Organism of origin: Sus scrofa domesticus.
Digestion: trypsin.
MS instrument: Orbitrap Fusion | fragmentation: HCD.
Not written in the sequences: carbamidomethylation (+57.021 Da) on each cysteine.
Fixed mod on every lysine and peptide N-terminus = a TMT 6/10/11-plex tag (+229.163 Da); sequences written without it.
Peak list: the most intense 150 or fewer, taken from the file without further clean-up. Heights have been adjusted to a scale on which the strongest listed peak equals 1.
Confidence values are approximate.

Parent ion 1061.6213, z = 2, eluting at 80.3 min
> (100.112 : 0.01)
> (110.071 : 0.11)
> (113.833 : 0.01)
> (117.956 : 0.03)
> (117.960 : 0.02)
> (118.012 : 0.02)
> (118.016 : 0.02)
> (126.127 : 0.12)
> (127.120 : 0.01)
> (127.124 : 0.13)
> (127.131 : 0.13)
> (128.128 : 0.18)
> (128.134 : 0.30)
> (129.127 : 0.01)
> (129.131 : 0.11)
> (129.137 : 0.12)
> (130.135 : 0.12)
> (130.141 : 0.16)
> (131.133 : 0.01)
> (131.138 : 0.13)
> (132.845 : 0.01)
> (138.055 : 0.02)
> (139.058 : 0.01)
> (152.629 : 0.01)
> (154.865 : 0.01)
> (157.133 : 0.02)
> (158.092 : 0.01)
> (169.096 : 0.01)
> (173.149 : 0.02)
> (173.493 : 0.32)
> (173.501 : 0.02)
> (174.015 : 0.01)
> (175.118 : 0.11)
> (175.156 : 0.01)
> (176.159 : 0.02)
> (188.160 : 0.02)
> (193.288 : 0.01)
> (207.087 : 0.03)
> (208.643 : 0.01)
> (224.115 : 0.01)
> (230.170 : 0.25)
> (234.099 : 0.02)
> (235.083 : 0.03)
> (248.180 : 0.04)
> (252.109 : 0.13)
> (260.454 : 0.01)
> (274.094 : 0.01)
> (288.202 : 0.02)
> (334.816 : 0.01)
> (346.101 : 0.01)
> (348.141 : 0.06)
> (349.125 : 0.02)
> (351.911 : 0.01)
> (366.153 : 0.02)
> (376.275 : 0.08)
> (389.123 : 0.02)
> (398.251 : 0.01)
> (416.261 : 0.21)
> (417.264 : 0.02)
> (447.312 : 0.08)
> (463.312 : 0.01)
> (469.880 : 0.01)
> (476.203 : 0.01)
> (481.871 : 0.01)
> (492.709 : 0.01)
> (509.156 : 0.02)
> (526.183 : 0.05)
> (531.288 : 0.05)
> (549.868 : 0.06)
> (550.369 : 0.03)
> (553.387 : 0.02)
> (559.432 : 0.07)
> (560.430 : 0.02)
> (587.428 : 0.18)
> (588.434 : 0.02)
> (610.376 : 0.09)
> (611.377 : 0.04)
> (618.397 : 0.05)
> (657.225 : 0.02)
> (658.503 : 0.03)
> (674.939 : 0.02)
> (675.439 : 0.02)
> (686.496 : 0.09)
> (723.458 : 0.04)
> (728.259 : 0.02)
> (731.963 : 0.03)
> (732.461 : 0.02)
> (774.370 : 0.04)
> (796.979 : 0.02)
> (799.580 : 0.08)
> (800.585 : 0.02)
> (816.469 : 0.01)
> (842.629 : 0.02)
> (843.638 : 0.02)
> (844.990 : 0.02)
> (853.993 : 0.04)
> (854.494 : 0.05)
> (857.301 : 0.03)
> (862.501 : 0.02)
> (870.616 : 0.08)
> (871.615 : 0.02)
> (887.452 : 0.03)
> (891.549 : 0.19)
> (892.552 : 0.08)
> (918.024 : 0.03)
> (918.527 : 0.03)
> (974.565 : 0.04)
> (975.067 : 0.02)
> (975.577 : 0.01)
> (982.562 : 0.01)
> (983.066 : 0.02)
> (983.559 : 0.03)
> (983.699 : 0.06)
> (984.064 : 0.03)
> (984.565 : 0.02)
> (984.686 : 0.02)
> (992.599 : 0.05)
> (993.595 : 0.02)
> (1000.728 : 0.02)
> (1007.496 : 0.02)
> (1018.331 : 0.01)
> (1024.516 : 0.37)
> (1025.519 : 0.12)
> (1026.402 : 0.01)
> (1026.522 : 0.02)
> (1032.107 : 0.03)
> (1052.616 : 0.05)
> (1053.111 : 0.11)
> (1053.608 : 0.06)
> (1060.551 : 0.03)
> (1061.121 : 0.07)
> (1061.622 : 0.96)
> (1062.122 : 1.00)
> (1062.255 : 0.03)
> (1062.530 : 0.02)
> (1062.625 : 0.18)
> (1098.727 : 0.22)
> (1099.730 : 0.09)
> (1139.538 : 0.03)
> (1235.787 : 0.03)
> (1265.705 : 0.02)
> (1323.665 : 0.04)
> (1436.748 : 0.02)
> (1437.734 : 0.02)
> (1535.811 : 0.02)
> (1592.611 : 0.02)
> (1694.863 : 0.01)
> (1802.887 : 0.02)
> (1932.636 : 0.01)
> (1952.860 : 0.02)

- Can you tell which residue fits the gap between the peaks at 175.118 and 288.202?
  With a residue mass of 113.084, leucine or isoleucine (L/I) matches the gap of 113.084.

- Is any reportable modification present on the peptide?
  No, there is none to report.

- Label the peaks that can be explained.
  175.118 y1 +R
288.202 y2 +L
416.261 y3 +Q
531.288 y4 +D
774.370 y6 +NE
887.452 y7 +L
1024.516 y8 +H
1139.538 y9 +D
1323.665 y11 +AI
1436.748 y12 +L
1535.811 y13 +V
587.428 b1 +K
686.496 b2 +V
799.580 b3 +L
870.616 b4 +A
983.699 b5 +I
1098.727 b6 +D
1235.787 b7 +H
618.397 b7++
674.939 b8++ +L
731.963 b9++ +N
853.993 b11++ +ED
918.024 b12++ +Q
974.565 b13++ +L
158.092 y1-NH3
398.251 y3-H2O
1007.496 y8-NH3
844.990 b11-H2O++
559.432 a1
658.503 a2
1052.616 precursor-H2O++
1053.111 precursor-NH3++
1061.622 precursor++
110.071 Imm-H
230.170 tag ion
126.127 reporter
127.120 reporter
127.124 reporter
127.131 reporter
128.128 reporter
128.134 reporter
129.127 reporter
129.131 reporter
129.137 reporter
130.135 reporter
130.141 reporter
131.133 reporter
131.138 reporter
417.264 y3 isotope
560.430 a1 isotope
588.434 b1 isotope
675.439 b8++ isotope
732.461 b9++ isotope
800.585 b3 isotope
854.494 b11++ isotope
871.615 b4 isotope
918.527 b12++ isotope
975.067 b13++ isotope
975.577 b13++ 2nd isotope
1025.519 y8 isotope
1026.522 y8 2nd isotope
1053.608 precursor-NH3++ isotope
1062.122 precursor++ isotope
1062.625 precursor++ 2nd isotope
1099.730 b6 isotope

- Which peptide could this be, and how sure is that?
  KVLAIDHLNEDQLR
P(correct): 99%